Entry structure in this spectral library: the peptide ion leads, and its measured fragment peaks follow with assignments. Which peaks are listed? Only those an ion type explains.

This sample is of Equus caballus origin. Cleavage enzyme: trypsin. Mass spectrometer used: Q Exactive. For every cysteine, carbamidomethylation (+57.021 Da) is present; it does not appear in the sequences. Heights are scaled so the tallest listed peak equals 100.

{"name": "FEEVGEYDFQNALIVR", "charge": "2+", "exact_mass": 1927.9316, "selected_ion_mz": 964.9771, "mass_to_charge": [101.072, 102.056, 120.081, 129.103, 136.076, 157.098, 158.093, 159.077, 175.119, 187.072, 201.124, 211.108, 229.119, 231.097, 241.082, 249.124, 257.161, 259.093, 259.107, 268.130, 274.188, 277.119, 286.140, 299.172, 350.136, 378.166, 387.273, 388.151, 406.162, 500.356, 505.231, 571.395, 685.438, 813.495, 960.564, 1075.593, 1238.657, 1367.697, 1406.714, 1407.697, 1424.720, 1523.786, 1652.823], "RelativeIntensity": [4, 17, 100, 6, 17, 6, 4, 3, 32, 15, 12, 4, 7, 2, 4, 71, 4, 17, 3, 4, 14, 91, 5, 5, 5, 5, 17, 4, 41, 8, 3, 9, 12, 13, 31, 27, 28, 10, 3, 4, 56, 11, 6], "annotation": ["imm. Q", "imm. E", "imm. F", "internal VG-CO", "imm. Y", "internal VG", "y1-NH3", "internal GE-CO", "y1", "internal GE", "internal EV-CO", "internal EV-H2O", "internal EV", "internal EE-CO", "internal EE-H2O", "a2", "y2-NH3", "internal EE", "b2-H2O", "internal EVG-H2O", "y2", "b2", "internal EVG", "internal NAL", "internal GEY", "a3", "y3", "b3-H2O", "b3", "y4", "b4", "y5", "y6", "y7", "y8", "y9", "y10", "y11", "y12-H2O", "y12-NH3", "y12", "y13", "y14"]}
Match probability: 0.99

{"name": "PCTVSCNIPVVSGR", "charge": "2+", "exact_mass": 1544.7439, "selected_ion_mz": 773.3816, "mass_to_charge": [112.088, 133.043, 169.134, 175.119, 197.129, 201.124, 230.096, 232.141, 234.091, 244.075, 248.070, 258.091, 262.086, 275.081, 296.197, 319.173, 341.129, 359.139, 362.113, 401.216, 418.241, 430.214, 440.197, 458.208, 517.311, 597.337, 614.363, 727.448, 841.490, 1001.521, 1088.553, 1187.623, 1271.651, 1288.672, 1448.701], "RelativeIntensity": [3, 16, 6, 18, 15, 3, 48, 9, 8, 10, 8, 78, 9, 3, 7, 29, 25, 49, 9, 5, 16, 5, 11, 9, 3, 13, 100, 13, 21, 25, 86, 30, 7, 44, 10], "annotation": ["imm. R-NH3", "imm. C(cam)", "internal PV-CO", "y1", "internal PV", "internal TV", "a2", "y2", "internal CT-CO", "internal CT-H2O", "internal SC", "b2", "internal CT", "internal CN", "internal PVV", "y3", "b3-H2O", "b3", "internal SCN", "y4-NH3", "y4", "a4", "b4-H2O", "b4", "y5", "y6-NH3", "y6", "y7", "y8", "y9", "y10", "y11", "y12-NH3", "y12", "y13"]}
Match probability: 0.99